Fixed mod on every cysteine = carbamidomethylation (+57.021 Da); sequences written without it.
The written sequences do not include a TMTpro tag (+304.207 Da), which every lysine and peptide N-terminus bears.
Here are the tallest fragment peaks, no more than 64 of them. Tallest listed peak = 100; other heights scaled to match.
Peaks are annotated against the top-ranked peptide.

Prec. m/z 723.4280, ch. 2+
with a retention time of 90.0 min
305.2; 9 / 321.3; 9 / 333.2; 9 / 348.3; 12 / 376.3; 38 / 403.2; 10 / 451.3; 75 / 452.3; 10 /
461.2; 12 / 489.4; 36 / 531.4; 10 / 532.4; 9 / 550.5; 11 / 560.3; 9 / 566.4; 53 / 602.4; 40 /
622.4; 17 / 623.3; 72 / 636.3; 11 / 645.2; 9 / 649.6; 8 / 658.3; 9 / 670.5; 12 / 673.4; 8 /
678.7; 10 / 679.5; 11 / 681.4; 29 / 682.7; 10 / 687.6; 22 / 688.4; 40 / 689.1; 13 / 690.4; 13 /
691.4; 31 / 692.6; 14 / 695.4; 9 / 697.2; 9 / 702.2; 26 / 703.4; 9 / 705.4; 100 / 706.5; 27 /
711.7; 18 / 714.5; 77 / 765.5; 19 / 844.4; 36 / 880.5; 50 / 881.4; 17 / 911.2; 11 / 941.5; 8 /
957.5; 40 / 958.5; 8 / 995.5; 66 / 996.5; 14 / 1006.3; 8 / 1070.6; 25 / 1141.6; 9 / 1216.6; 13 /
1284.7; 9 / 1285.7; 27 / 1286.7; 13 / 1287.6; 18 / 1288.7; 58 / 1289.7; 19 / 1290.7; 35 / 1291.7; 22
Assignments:
m/z 714.5: p-H2O++
m/z 451.3: y1
m/z 995.5: b6
m/z 566.4: y2
m/z 880.5: b5
m/z 602.4: b3
m/z 957.5: y5
m/z 376.3: b1
m/z 844.4: y4
m/z 489.4: b2
m/z 681.4: y3
m/z 1070.6: y6
m/z 765.5: b4
m/z 881.4: b5 isotope
m/z 996.5: b6 isotope
m/z 348.3: a1
m/z 452.3: y1 isotope
m/z 958.5: y5 isotope
Putative IDs:
#1 AILYDDK | very strong
Modified residues: only the fixed ones; Error: -0.6 ppm; Backbone bonds with an ion: 6 of 6; Protein: 5'-3' DNA helicase ZGRF1 (ZGRF1, Q86YA3); Taxon: Homo sapiens; Observed mass: 1444.841 Da

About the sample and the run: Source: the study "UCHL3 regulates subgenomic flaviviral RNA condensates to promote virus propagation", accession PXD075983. Species: Homo sapiens. Digestion: trypsin. These are CID spectra acquired on Q Exactive HF. Expect fragment mass errors of up to 0.5 m/z.